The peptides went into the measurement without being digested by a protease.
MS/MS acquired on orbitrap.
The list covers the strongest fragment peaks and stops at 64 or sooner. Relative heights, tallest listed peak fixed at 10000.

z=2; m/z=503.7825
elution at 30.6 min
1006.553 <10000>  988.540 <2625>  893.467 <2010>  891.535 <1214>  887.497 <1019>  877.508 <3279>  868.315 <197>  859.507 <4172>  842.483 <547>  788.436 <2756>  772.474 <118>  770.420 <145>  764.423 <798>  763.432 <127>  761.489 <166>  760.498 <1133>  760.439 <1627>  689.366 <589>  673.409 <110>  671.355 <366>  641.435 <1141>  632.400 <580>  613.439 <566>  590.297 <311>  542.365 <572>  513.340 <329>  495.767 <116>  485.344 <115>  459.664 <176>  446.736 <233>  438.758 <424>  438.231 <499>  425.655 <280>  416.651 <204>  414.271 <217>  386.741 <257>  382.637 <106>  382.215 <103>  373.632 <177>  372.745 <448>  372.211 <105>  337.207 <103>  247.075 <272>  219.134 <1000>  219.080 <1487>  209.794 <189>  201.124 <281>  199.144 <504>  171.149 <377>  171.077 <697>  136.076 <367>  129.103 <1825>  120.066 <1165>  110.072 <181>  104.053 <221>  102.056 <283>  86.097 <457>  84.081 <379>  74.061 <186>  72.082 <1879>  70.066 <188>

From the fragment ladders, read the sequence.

At charge 2+, a precursor m/z of 503.7825 gives a neutral mass of 1005.550 Da.

In the y series, reading runs from the C-terminus and begins at water plus a proton (19.018):
y1 120.066: +101.048 = T
y2 219.134: +99.068 = V
y 632.400: +413.266 = residues not identified by this step
y 760.498: +128.098 = K
y 891.535: +131.037 = M
Spacing between the final y ion and MH+: 115.02 = D

b ladder, read from the N-terminal end, beginning with a proton (1.007):
b2 247.075: +246.068 = tentatively D + M, order unknown
b 590.297: +343.222 = residues not identified by this step
b 689.366: +99.069 = V
b 788.436: +99.070 = V
b 887.497: +99.061 = V
Subtracting water and the last b ion from MH+: 101.05 = T

Between the cleavages of b 590.297 and y 632.400, by the precursor mass: 215.13 = tentatively K + S, order unknown

Putting the steps together: DMK[gap 215.13]VVVT. This is not a full sequence.

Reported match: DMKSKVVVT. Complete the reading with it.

SK weighs 215.127, for the gap of 215.13.
Peptide mass: 1005.553 Da (calculated).

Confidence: 99%
Assignments: 859.507 [a(8)]; 788.436 [b(7)]; 72.082 [Imm-V]; 760.439 [a(7)]; 219.080 [a(2)]; 891.535 [y(8)]; 120.066 [y(1)]; 760.498 [y(7)]; 887.497 [b(8)]; 219.134 [y(2)]; 689.366 [b(6)]; 632.400 [y(6)]; 84.081 [Imm-K-NH3]; 671.355 [b(6)-H2O]; 590.297 [b(5)]; 102.056 [y(1)-H2O]; 201.124 [y(2)-H2O]; 247.075 [b(2)]; 104.053 [Imm-M]; 414.271 [int(SKVV)]; 74.061 [Imm-T]; 770.420 [b(7)-H2O]